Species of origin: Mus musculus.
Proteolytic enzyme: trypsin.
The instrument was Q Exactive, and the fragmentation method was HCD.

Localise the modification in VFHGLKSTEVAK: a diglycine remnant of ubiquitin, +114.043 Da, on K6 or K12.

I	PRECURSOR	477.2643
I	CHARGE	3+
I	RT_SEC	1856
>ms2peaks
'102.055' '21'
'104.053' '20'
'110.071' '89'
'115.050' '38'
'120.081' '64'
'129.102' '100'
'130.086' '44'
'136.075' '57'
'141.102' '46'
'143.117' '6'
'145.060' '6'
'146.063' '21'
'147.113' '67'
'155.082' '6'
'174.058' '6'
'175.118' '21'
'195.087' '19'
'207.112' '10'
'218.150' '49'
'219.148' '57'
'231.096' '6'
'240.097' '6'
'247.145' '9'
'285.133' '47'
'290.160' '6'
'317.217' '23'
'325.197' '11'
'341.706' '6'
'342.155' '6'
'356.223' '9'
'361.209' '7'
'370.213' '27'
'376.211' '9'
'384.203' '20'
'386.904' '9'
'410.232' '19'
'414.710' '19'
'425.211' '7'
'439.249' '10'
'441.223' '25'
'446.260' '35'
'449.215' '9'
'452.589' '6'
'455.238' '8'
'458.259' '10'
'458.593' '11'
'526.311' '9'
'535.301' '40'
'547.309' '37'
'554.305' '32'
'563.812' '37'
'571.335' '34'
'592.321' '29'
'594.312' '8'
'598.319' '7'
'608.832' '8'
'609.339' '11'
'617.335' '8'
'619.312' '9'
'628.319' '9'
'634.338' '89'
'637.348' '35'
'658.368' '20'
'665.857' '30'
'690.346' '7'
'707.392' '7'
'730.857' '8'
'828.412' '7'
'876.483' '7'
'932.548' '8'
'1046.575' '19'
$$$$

The modification is located at K6, i.e. VFHGLK(gg)STEVAK. The site that agrees with y1 at 147.113, y2 at 218.150 and y6 at 634.338 is K6 and not K12.

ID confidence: high, 99%
Peak annotations: 129.102 (y1-18); 110.071 (imm H); 634.338 (y6); 147.113 (y1); 120.081 (imm F); 219.148 (a2); 218.150 (y2); 285.133 (internal FH); 130.086 (y1-17); 547.309 (y5); 446.260 (y4); 554.305 (b5); 665.857 (y11^2); 592.321 (y10^2); 441.223 (b4); 317.217 (y3); 102.055 (imm E); 384.203 (b3); 195.087 (internal HG); 1046.575 (y9); 247.145 (b2); 526.311 (a5); 455.238 (internal FHGL); 876.483 (y7); 342.155 (internal FHG); 231.096 (internal TE)